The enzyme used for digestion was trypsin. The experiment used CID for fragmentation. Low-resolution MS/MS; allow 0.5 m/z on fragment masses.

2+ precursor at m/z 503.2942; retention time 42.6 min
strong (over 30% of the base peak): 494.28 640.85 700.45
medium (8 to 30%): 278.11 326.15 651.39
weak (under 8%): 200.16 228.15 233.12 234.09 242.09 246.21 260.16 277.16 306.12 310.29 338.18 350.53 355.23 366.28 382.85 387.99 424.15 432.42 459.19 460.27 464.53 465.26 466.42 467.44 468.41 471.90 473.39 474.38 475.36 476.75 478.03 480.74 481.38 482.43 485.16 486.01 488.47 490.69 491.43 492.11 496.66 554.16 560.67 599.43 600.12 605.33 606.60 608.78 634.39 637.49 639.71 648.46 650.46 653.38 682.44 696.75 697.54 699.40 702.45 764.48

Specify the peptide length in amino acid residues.
The peptide has 9 residues.

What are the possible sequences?
QLLPSTPNK(+8)
Confidence: 90%

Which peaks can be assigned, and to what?
242.09 b2; 278.11 y5++; 326.15 y6++; 338.18 b3-NH3; 355.23 b3; 366.28 y3; 494.28 p-H2O++; 651.39 y6; 764.48 y7

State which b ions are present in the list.
b2 and b3.

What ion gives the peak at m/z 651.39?
m/z 651.39 is identified as y6, representing the last 6 residues (PSTPNK), charge 1+.